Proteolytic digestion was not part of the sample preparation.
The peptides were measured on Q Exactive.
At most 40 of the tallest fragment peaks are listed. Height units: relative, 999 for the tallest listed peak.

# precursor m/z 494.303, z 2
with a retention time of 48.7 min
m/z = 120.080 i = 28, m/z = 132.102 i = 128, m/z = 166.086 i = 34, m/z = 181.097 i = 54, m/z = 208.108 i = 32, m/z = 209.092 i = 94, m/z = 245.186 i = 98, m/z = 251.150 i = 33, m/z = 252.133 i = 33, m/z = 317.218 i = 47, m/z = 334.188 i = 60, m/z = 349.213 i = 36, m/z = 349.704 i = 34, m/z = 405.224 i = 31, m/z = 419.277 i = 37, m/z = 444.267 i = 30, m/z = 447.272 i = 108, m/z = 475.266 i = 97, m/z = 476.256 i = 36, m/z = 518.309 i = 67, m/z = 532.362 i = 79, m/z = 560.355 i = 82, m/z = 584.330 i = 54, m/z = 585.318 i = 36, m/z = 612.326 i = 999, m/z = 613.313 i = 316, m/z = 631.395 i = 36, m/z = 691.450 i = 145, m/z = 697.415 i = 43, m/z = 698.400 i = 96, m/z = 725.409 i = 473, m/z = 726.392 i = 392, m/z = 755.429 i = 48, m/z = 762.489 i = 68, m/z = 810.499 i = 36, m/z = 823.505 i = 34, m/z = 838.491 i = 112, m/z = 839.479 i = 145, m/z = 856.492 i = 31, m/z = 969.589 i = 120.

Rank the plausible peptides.
QPAPVHILL 0.99

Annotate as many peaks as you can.
132.102 -> y(1), 208.108 -> b(2)-H2O, 209.092 -> b(2)-NH3, 245.186 -> y(2), 251.150 -> internal HI, 334.188 -> internal PVH, 405.224 -> internal APVH, 447.272 -> internal PVHI, 475.266 -> b(5)-H2O, 560.355 -> internal PVHIL, 612.326 -> b(6)-H2O, 613.313 -> b(6)-NH3, 691.450 -> y(6), 725.409 -> b(7)-H2O, 726.392 -> b(7)-NH3, 762.489 -> y(7), 838.491 -> b(8)-H2O, 839.479 -> b(8)-NH3

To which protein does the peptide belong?
Free fatty acid receptor 2 (FFAR2, O15552), residues 40 to 48.

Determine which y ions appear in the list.
y1, y2, y6 and y7.

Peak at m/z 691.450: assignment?
Ion y(6) is the peak at m/z 691.450: the last 6 residues (PVHILL), charge 1+.

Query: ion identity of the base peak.
The peak at m/z 612.326 is the ion b(6)-H2O, which here means the first 6 residues (QPAPVH), charge 1+ after loss of water.